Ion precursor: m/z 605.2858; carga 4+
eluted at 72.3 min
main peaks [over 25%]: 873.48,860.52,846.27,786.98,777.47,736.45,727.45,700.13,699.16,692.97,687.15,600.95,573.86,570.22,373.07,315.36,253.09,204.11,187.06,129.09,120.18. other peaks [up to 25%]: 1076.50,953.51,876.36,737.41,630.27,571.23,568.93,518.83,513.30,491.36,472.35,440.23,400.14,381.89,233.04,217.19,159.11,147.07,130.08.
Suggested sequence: HDFIGEFTSTFKEMRGAMEGK
Est. probability: 99%
Formula: C106H160N28O33S2 | Monoisotopic mass: 2417.1144 Da | Explained intensity: 64% | Bonds covered: 12 of 20 | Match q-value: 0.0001 | Protein match: Copine-4 (Cpne4, Q8BLR2)
Assigned peaks:
120.18: F immonium
129.09: y1-H2O
147.07: y1
187.06: y2-NH3
204.11: y2
253.09: b2
400.14: b3
440.23: y8^2+
491.36: y13^3+
513.30: b4
568.93: y10^2+
570.22: b5
600.95: parent-H2O^4+
692.97: y12^2+
699.16: b6
700.13: b6 iso1
727.45: y13-H2O^2+
736.45: y13^2+
786.98: y14^2+
846.27: b7
860.52: y15^2+
953.51: y17^2+

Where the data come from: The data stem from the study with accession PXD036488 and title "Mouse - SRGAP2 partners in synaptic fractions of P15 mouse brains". The sample material stems from Mus musculus. The sample: strain: Swiss; material: brain synaptic membrane fraction; time: postnatal day 15; extract: co-immunoprecipitation, on-bead tryptic digest. The proteins were cleaved with trypsin. Fragmentation: HCD; instrument: Orbitrap Fusion. MS2 resolution: low (0.5 m/z tolerance).